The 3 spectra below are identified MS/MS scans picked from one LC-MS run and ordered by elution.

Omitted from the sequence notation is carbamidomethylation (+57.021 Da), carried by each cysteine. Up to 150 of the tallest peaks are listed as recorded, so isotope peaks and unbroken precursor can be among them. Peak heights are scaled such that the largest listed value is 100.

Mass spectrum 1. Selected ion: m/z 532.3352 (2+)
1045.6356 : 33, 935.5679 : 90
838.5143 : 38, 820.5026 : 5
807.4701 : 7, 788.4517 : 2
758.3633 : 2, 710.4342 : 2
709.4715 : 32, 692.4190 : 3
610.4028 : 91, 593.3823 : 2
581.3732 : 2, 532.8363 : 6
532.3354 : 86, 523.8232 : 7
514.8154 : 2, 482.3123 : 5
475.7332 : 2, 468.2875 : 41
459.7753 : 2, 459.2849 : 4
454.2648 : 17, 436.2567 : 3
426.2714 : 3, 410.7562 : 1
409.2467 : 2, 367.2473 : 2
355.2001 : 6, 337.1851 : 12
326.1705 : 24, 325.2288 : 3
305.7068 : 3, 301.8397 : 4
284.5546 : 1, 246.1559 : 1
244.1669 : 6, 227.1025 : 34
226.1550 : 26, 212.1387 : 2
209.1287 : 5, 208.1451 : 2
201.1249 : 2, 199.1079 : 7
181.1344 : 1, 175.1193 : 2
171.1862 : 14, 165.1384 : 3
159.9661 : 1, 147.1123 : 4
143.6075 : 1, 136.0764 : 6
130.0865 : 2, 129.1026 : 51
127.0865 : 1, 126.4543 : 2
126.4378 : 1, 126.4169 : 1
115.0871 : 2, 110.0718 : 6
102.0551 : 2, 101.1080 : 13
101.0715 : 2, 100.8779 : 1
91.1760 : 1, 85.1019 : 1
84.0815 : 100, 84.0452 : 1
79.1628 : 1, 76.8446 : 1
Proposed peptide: KPEVPLRPK (99%)
PTMs: none
Neutral mass: 1062.656 Da
Peak identities: 84.0452 imm E-18; 84.0815 imm K-17; 101.1080 a_1; 102.0551 imm E; 129.1026 y_1-18; 130.0865 y_1-17; 147.1123 y_1; 199.1079 PE-28 internal; 208.1451 b_2-18; 209.1287 b_2-17; 226.1550 b_2; 227.1025 PE internal; 244.1669 y_2; 305.7068 y_5(2+); 326.1705 PEV internal; 337.1851 b_3-18; 355.2001 b_3; 367.2473 PLR internal; 410.7562 b_7(2+); 426.2714 a_4; 436.2567 b_4-18; 454.2648 b_4; 459.2849 b_8(2+); 459.7753 y_8-17(2+); 468.2875 y_8(2+); 523.8232 p-17(2+); 532.3354 p(2+); 532.8363 p(2+) iso1; 593.3823 y_5-17; 610.4028 y_5; 709.4715 y_6; 820.5026 b_7; 838.5143 y_7; 935.5679 y_8

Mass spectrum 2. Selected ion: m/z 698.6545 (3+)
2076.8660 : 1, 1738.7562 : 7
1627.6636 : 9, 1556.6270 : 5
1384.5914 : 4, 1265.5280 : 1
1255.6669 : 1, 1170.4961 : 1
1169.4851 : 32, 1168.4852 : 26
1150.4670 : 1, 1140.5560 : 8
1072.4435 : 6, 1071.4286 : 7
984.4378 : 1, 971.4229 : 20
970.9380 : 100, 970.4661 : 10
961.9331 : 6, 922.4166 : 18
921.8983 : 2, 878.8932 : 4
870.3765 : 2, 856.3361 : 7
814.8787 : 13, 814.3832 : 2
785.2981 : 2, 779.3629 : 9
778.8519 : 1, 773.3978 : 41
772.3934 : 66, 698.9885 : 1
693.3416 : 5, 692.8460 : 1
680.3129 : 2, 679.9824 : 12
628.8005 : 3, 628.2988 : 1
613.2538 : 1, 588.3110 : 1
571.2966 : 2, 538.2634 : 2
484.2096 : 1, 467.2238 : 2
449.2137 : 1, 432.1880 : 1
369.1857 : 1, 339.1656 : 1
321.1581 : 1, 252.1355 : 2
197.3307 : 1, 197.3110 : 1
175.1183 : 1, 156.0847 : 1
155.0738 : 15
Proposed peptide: GPPSQAGDEDRPDPSPTNTR (90%)
PTMs: none
Neutral mass: 2092.942 Da
Peak identities: 175.1183 y_1; 252.1355 b_3; 321.1581 b_4-18; 339.1656 b_4; 369.1857 DRP internal; 449.2137 b_5-18; 467.2238 b_5; 538.2634 b_6; 588.3110 y_5; 628.2988 y_11(2+); 772.3934 y_7; 773.3978 y_7 iso1; 778.8519 y_14(2+); 814.3832 y_15(2+); 921.8983 y_17(2+); 961.9331 y_18-17(2+); 1140.5560 y_10; 1738.7562 y_16-17

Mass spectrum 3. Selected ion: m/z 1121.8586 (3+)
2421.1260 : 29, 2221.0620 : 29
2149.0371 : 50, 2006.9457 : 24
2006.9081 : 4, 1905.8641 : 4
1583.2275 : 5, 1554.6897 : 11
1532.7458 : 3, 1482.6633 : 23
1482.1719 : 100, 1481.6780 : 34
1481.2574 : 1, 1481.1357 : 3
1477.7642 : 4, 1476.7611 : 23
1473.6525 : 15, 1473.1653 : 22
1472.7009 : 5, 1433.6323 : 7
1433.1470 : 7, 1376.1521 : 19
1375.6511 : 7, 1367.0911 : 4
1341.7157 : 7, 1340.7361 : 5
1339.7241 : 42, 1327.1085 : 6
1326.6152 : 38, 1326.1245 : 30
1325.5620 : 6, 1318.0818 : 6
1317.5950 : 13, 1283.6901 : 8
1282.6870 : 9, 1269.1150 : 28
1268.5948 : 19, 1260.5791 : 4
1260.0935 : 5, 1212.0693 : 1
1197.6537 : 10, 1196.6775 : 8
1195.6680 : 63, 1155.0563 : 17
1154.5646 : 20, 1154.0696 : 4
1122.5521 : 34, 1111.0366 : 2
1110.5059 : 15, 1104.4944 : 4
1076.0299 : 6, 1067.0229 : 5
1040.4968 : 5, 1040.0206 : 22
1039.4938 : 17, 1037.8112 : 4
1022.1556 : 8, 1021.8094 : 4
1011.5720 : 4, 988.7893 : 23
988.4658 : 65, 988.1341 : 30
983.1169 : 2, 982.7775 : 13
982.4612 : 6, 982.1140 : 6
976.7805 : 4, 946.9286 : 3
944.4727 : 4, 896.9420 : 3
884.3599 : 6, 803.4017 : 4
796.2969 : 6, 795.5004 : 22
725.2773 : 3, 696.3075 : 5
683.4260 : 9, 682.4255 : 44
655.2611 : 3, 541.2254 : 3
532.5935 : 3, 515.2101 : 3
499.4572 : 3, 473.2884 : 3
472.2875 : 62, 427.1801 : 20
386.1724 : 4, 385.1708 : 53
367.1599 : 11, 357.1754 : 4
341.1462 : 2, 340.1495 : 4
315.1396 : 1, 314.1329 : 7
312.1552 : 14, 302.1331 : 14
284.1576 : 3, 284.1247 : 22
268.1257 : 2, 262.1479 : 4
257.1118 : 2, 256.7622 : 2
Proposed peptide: AETTPDVDNNSAAATNAEDHGSPSSELPIPISR (90%)
PTMs: none
Neutral mass: 3362.554 Da
Peak identities: 262.1479 y_2; 284.1247 b_3-18; 302.1331 b_3; 314.1329 TPD internal; 315.1396 TPD internal iso1; 385.1708 b_4-18; 386.1724 b_4-18 iso1; 427.1801 PDVD internal; 472.2875 y_4; 473.2884 y_4 iso1; 655.2611 PDVDNN internal; 682.4255 y_6; 683.4260 y_6 iso1; 696.3075 b_7-18; 795.5004 y_7; 944.4727 y_18-18(2+); 1011.5720 y_9; 1039.4938 y_20(2+); 1154.0696 y_23(2+); 1195.6680 y_11; 1196.6775 y_11 iso1; 1282.6870 y_12; 1283.6901 y_12 iso1; 1339.7241 y_13; 1340.7361 y_13 iso1; 1472.7009 y_29-17(2+); 1476.7611 y_14; 1477.7642 y_14 iso1; 1554.6897 b_16-18; 2006.9457 y_19; 2149.0371 y_21; 2421.1260 y_24

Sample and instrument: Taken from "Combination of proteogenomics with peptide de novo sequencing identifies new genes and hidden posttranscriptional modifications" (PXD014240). Source organism: Sordaria macrospora. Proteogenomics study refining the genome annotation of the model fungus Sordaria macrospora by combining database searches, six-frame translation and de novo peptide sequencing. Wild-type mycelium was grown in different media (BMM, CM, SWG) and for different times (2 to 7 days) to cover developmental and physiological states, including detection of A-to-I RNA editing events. The sample: strain: R19027 (wild type); genotype: wild type; genome: PRJNA391581; material: mycelium; time: 7 days; medium: BMM liquid medium; method: trypsin digestion, pH 8. The enzyme used for digestion was trypsin.